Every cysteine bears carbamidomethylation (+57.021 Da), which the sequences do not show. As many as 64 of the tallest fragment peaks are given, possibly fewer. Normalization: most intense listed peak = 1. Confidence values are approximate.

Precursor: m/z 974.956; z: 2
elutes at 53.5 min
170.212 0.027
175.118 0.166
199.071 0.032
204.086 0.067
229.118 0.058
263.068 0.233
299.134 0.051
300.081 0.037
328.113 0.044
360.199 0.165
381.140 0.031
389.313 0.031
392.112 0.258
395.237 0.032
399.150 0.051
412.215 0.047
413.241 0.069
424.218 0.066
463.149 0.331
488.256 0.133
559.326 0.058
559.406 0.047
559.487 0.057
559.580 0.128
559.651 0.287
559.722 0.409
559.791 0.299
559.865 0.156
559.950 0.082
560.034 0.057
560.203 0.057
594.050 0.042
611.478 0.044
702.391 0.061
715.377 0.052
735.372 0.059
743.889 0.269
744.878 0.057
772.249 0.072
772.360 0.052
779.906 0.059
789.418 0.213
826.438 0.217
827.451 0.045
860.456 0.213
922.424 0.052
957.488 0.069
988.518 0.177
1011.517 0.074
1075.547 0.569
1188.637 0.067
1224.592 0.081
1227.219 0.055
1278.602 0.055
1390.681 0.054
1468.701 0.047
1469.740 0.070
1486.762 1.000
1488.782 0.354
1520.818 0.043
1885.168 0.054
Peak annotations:
175.118 → y1
199.071 → b2-CH4SO
263.068 → b2
299.134 → PSN internal
328.113 → b3-CH4SO
360.199 → y3
392.112 → b3
399.150 → b4-CH4SO
463.149 → b4
488.256 → y4
560.203 → b5
702.391 → y6
735.372 → y14-NH3^2
743.889 → y14^2
789.418 → y7
860.456 → y8
988.518 → y9
1075.547 → y10
1188.637 → y11
1469.740 → y14-NH3
1486.762 → y14
First choice: M(ox)DEAPSNLSQASTLQANR 0.99
Mods: oxidation on M1
Molecular formula: C77H129N25O32S
Theoretical neutral mass: 1947.8956 Da
Cleavages seen: 13 of 17
Organism: Homo sapiens
Stretches of unproven order: M1-D2, S6-N7, T13-L14, A16-N17

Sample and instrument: Source species: Homo sapiens. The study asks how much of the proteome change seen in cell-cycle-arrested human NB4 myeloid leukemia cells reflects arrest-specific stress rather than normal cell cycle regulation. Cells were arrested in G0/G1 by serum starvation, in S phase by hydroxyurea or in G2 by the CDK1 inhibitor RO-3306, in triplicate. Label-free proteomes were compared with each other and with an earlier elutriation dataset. Conditions of this sample: strain: NB4; material: cells; medium: RPMI-1640; method: label-free nanoLC-MS/MS, Q Exactive, Top10 HCD. Fragment ions were generated by HCD.